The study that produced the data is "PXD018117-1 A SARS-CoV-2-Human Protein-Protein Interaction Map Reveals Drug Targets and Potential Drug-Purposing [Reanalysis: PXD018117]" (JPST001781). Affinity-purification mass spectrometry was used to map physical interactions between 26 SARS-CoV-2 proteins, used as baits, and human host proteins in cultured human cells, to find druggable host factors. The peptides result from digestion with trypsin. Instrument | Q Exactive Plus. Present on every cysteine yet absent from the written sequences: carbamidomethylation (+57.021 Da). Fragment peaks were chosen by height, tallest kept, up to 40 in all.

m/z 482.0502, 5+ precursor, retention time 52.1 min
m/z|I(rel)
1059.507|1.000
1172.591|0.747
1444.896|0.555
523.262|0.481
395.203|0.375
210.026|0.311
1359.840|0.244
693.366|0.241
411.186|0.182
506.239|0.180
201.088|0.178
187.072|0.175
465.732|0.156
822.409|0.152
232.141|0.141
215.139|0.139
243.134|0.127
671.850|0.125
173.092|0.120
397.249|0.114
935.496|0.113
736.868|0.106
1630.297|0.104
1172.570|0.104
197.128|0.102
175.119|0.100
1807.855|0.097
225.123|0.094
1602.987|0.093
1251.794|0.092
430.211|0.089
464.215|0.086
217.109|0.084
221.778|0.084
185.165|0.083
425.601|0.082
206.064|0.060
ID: TAPHGHVMVELVAELEGIQYGR
Confidence: confident, 99%
Next best: none close
Modifications: none
Molecular formula: C106H168N30O32S
Monoisotopic mass: 2405.2162 Da
Mass error: -0.6 ppm
Share of listed intensity explained: 63%
Bond coverage: 12 of 21
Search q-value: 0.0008
Peak assignments: 175.119 (y(1)); 232.141 (y(2)); 395.203 (y(3)); 523.262 (y(4)); 693.366 (y(6)); 822.409 (y(7)); 935.496 (y(8)); 173.092 (b(2)); 465.732 (b(9)^2); 1059.507 (b(10)); 1172.591 (b(11)); 671.850 (b(13)^2); 506.239 (y(4)-17); 187.072 (internal EG); 201.088 (internal AE); 215.139 (internal EL-28); 225.123 (internal EL-18); 243.134 (internal EL)